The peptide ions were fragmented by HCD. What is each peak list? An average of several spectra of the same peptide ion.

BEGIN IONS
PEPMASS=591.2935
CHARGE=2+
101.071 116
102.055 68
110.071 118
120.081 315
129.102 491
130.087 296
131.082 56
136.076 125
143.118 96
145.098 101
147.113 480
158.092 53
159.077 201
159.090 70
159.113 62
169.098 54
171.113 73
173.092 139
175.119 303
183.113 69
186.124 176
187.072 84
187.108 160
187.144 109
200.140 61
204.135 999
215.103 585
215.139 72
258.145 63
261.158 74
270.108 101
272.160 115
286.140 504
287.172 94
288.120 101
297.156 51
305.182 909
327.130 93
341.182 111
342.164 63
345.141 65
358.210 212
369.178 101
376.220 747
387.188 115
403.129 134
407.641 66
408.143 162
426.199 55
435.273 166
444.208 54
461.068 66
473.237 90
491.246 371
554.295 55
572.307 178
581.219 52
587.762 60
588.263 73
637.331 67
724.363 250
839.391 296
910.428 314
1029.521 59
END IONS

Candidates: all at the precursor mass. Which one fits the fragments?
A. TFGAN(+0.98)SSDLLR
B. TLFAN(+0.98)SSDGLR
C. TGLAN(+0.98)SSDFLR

Option C.

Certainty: 99%
Peak identities: 120.081 = Imm-F | 910.428 = y8 | 175.119 = y1 | 839.391 = y7 | 724.363 = y6 | 159.077 = b2 | 435.273 = y3 | 272.160 = b3 | 637.331 = y5 | 131.082 = a2 | 158.092 = y1-NH3